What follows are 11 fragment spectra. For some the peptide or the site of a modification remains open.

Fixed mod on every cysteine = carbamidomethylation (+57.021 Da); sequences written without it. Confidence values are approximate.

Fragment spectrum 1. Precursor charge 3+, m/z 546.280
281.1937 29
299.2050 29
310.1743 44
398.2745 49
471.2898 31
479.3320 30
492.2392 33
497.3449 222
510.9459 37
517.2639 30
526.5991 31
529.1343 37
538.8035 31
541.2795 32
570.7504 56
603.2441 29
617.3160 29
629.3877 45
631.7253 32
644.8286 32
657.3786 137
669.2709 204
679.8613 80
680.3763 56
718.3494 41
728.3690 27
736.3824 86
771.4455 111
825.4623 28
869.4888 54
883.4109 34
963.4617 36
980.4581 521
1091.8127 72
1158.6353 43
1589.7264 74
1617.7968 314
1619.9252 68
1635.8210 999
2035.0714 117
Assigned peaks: b(3)-H2O at 281.1937, b(3) at 299.2050, y(2) at 310.1743, b(4) at 398.2745, b(5)-H2O at 479.3320, b(5) at 497.3449, y(8)++ at 570.7504, b(6) at 657.3786, y(5) at 669.2709, y(6) at 883.4109, y(7) at 980.4581
Call: KAVVVCPK[+86.0368]DEDYK
Estimated confidence: 0.90
Could also be: none in contention
Modifications: hydroxyisobutyrylation on K8
Theoretical neutral mass: 1635.8178 Da
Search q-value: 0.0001

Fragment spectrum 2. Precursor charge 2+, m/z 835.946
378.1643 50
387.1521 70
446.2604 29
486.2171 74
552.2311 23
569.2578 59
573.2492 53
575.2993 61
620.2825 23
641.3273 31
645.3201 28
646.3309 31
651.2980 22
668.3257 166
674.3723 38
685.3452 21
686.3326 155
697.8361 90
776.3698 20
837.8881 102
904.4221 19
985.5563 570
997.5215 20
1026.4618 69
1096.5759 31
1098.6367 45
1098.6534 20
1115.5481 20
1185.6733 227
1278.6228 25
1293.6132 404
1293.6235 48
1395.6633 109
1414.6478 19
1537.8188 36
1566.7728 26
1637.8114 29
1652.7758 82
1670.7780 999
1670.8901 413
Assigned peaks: b(4) at 387.1521, y(4) at 446.2604, b(5) at 486.2171, b(6) at 573.2492, y(5) at 575.2993, b(7)-H2O at 668.3257, y(6) at 674.3723, b(7) at 686.3326, b(13)-NH3++ at 697.8361, y(8) at 985.5563, b(9) at 997.5215, b(10) at 1096.5759, y(9) at 1098.6367, y(10) at 1185.6733, precursor at 1670.8901
Call: GDVDVSLPK[+86.0368]VEGEIK
Estimated confidence: 0.90
Could also be: none in contention
Modifications: hydroxyisobutyrylation on K9
Theoretical neutral mass: 1669.8774 Da
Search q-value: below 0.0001

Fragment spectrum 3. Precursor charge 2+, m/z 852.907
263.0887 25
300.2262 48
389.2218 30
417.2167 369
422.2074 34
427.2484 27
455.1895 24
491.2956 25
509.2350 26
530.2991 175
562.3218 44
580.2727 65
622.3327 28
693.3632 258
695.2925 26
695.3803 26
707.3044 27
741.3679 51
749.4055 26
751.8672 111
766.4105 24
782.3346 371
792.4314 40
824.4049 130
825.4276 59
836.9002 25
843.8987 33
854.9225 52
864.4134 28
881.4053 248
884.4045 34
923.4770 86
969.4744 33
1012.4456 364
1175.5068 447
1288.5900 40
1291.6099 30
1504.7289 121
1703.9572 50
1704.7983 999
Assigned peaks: a(3) at 389.2218, b(3) at 417.2167, y(4) at 422.2074, y(5) at 509.2350, b(4) at 530.2991, AK[+86.0368]LY internal at 562.3218, y(6) at 580.2727, b(5) at 693.3632, y(13)++ at 751.8672, y(8) at 782.3346, b(6) at 824.4049, precursor-H2O++ at 843.8987, y(9) at 881.4053, b(7) at 923.4770, y(10) at 1012.4456, y(11) at 1175.5068, y(12) at 1288.5900, precursor at 1704.7983
Call: MAK[+86.0368]LYMVSDASGSMK
Estimated confidence: 0.90
Could also be: none in contention
Modifications: hydroxyisobutyrylation on K3
Theoretical neutral mass: 1703.7933 Da
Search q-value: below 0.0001

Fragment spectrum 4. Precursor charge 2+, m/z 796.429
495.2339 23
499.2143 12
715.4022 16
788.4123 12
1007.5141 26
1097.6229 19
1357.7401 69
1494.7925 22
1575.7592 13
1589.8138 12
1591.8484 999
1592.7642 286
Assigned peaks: b(4) at 495.2339, y(5) at 715.4022, y(9) at 1097.6229, y(11) at 1357.7401, y(12) at 1494.7925, precursor at 1591.8484
Call: PHPYPALTPEQK[+86.0368]K
Estimated confidence: 0.30
Could also be: PHPYPALTPEQKK[+86.0368] (0.10)
The peaks do not settle the modification site.

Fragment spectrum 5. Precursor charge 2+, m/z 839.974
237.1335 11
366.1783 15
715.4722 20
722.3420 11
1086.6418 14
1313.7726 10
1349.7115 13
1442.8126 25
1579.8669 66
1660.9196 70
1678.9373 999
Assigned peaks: b(2) at 237.1335, b(3) at 366.1783, y(6) at 715.4722, b(6) at 722.3420, y(9) at 1086.6418, y(11) at 1313.7726, y(12) at 1442.8126, y(13) at 1579.8669, precursor at 1678.9373
Call: VHELNEEIGK[+86.0368]LLAK
Estimated confidence: 0.35
Could also be: none in contention

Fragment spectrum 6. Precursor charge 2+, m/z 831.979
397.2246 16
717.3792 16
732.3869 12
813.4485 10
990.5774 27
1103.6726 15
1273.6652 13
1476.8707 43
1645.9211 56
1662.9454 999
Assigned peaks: b(3) at 397.2246, y(8) at 990.5774, y(9) at 1103.6726, b(10)-NH3 at 1273.6652, y(12) at 1476.8707, precursor at 1662.9454
Call: WPLYLSTK[+86.0368]NTILK
Estimated confidence: 0.30
Could also be: none in contention

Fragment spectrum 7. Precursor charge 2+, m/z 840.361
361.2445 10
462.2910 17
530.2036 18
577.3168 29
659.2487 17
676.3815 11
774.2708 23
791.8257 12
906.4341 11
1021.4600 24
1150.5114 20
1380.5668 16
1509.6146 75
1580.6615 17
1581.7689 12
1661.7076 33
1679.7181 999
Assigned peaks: y(2) at 361.2445, y(3) at 462.2910, b(5) at 530.2036, y(4) at 577.3168, b(6) at 659.2487, y(5) at 676.3815, b(7) at 774.2708, y(7) at 906.4341, y(8) at 1021.4600, y(9) at 1150.5114, y(11) at 1380.5668, y(12) at 1509.6146, y(13) at 1580.6615
Call: VAEDDEDDDVDTK[+86.0368]K
Estimated confidence: 0.90
Could also be: none in contention
Modifications: hydroxyisobutyrylation on K13
Theoretical neutral mass: 1678.7057 Da
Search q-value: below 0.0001

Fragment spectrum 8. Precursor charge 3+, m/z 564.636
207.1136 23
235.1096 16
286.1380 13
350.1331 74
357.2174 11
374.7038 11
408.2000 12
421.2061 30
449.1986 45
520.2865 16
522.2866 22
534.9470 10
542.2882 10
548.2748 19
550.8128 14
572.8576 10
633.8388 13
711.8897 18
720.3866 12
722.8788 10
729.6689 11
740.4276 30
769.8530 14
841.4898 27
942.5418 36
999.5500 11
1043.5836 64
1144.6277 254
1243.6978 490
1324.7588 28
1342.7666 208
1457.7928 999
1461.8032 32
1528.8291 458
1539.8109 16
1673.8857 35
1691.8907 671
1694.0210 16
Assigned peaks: a(2) at 207.1136, b(2) at 235.1096, ADV internal at 286.1380, b(3) at 350.1331, a(4) at 421.2061, b(4) at 449.1986, y(8)++ at 522.2866, b(5) at 548.2748, y(12)-H2O++ at 720.3866, y(5) at 740.4276, y(6) at 841.4898, y(7) at 942.5418, y(8) at 1043.5836, y(9) at 1144.6277, y(10) at 1243.6978, y(11)-H2O at 1324.7588, y(11) at 1342.7666, y(12) at 1457.7928, y(13) at 1528.8291, precursor at 1691.8907
Call: YADVVTTTTHK[+86.0368]TLR
Estimated confidence: 0.85
Could also be: none in contention
Modifications: hydroxyisobutyrylation on K11
Theoretical neutral mass: 1690.8890 Da
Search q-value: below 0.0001

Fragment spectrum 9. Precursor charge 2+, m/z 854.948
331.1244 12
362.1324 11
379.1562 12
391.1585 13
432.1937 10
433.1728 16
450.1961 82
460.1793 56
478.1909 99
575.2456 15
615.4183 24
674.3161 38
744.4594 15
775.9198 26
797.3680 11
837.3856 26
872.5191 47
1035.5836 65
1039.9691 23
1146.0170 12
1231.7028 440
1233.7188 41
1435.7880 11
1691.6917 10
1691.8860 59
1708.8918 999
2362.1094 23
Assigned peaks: b(4) at 331.1244, a(5) at 450.1961, b(5)-H2O at 460.1793, b(5) at 478.1909, b(6) at 575.2456, y(4) at 615.4183, b(7) at 674.3161, y(5) at 744.4594, y(12)++ at 775.9198, b(8) at 837.3856, y(6) at 872.5191, y(7) at 1035.5836, y(9) at 1231.7028, y(11) at 1435.7880, precursor at 1708.8918
Call: ASDGFPVYQEK[+86.0368]IIR
Estimated confidence: 0.90
Could also be: none in contention
Modifications: hydroxyisobutyrylation on K11
Theoretical neutral mass: 1707.8832 Da
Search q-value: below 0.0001

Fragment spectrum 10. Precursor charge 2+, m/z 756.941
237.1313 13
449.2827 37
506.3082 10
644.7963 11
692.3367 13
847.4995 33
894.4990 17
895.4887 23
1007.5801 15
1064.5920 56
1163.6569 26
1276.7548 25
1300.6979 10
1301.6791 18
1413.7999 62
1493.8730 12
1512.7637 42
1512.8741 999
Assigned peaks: b(2) at 237.1313, b(4) at 449.2827, b(5) at 506.3082, b(8) at 847.4995, y(7) at 894.4990, y(8) at 1007.5801, y(9) at 1064.5920, y(10) at 1163.6569, y(11) at 1276.7548, y(12) at 1413.7999, precursor at 1512.8741
Call: VHLVGIDIFTGK[+86.0368]K
Estimated confidence: 0.80
Could also be: none in contention

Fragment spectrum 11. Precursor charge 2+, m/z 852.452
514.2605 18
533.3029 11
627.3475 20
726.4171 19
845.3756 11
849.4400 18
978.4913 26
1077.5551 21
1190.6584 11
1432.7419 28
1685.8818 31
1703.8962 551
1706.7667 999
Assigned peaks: b(6) at 514.2605, y(5) at 533.3029, b(7) at 627.3475, b(8) at 726.4171, y(8) at 849.4400, y(9) at 978.4913, y(10) at 1077.5551, y(11) at 1190.6584, y(15) at 1432.7419, precursor at 1703.8962
Call: AK[+72.0211]GGGALVENTTTGLSR
Estimated confidence: 0.35
Could also be: none in contention

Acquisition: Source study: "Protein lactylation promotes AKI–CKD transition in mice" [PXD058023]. The sample analysed here came from Mus musculus. The proteins had been digested by trypsin. Recorded on timsTOF Pro. Charge deconvolution was applied to those fragments whose charge was readable.